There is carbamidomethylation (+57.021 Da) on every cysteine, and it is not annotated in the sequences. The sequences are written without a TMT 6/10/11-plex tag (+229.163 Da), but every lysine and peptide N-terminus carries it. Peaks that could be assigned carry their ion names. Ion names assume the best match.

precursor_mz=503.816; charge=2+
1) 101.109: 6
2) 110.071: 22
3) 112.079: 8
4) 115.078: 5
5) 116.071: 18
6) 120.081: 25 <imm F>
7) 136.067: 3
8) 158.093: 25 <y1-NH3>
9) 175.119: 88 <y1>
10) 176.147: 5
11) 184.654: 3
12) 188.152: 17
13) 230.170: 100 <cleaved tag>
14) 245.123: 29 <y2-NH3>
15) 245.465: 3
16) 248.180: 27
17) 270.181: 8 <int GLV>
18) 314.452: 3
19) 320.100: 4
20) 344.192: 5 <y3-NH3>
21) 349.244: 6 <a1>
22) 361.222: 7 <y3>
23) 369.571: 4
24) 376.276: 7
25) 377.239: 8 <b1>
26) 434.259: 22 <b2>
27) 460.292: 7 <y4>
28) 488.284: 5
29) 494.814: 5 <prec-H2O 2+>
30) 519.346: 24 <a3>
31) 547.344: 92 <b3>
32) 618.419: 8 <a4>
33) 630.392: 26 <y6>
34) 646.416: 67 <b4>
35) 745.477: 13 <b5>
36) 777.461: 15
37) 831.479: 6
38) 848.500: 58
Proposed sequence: FGLVVSR
Assignment confidence: very strong, 99%
Modifications: only the fixed ones
Molecular formula: C44[13C]4H80N11[15N]O11
Monoisotopic mass: 1005.6174 Da
Explained intensity: 72%
Cleavages seen: 6 of 6
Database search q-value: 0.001
From protein: Immunoglobulin superfamily DCC subclass member 3 (IGDCC3, Q8IVU1)
Taxon: Homo sapiens
Observed mass: 1005.617 Da

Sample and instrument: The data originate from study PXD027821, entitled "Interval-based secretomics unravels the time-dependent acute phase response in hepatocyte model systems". Sample source (organism): Homo sapiens. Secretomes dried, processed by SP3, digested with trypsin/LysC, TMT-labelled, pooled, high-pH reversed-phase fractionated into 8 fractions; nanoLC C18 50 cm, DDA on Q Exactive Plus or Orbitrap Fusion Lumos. Sample details: material: secretome (cell culture supernatant). Proteins were proteolysed with trypsin.